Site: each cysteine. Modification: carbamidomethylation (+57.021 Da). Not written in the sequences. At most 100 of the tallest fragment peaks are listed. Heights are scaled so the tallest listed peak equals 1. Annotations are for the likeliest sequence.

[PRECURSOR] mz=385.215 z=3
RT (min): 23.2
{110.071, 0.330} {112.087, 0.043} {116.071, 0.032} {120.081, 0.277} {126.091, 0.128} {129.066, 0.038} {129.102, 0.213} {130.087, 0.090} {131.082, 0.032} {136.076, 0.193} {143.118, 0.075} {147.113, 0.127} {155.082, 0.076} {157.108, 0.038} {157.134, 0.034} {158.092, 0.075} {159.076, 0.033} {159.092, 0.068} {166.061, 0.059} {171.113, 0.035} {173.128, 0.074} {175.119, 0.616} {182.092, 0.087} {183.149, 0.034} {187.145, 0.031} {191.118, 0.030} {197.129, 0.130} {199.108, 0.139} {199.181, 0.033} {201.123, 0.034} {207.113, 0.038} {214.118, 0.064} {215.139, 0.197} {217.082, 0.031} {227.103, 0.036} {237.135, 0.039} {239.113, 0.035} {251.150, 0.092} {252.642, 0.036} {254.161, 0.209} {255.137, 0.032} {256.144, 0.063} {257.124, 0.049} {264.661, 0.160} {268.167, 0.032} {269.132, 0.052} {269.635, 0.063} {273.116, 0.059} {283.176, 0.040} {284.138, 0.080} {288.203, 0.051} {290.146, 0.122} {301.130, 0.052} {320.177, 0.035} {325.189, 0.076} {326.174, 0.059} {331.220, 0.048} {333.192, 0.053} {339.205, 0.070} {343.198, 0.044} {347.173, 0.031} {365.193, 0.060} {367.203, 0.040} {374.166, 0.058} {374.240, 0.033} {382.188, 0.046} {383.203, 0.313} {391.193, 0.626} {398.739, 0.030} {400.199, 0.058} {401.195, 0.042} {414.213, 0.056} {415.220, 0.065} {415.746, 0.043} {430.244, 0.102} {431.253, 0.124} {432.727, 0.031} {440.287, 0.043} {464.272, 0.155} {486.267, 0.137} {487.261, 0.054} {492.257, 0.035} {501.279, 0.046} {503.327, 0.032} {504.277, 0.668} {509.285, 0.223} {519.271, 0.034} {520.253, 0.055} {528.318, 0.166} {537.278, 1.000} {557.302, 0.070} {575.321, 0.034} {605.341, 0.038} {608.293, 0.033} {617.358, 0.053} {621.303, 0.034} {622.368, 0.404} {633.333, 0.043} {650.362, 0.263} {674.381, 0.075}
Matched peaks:
  175.119 y1
  290.146 y2
  391.193 y3
  504.277 y4
  252.642 y4++
  617.358 y5
  674.381 y6
  254.161 b2
  383.203 b3
  537.278 b5
  650.362 b6
  157.108 y1-H2O
  158.092 y1-NH3
  273.116 y2-NH3
  374.166 y3-NH3
  486.267 y4-H2O
  237.135 b2-NH3
  365.193 b3-H2O
  519.271 b5-H2O
  520.253 b5-NH3
  633.333 b6-NH3
  509.285 a5
  622.368 a6
  143.118 internal GI-CO
  155.082 internal PG
  171.113 internal GI
  187.145 internal LT-CO
  197.129 internal LT-H2O
  199.108 internal PE-CO
  215.139 internal LT
  217.082 internal TD
  227.103 internal PE
  268.167 internal PGI
  112.087 imm(R-NH3)
Rank 1: RPEPGILTDR - very strong
Modified residues: none | Monoisotopic mass: 1152.6251 Da | Matched intensity: 57% | Bonds covered: 8 of 9 | Residues whose order the peaks leave open: R1-P2

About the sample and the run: Experimental condition: run type: standard. Fragmentation type: HCD. Sample: chemically synthesised peptides.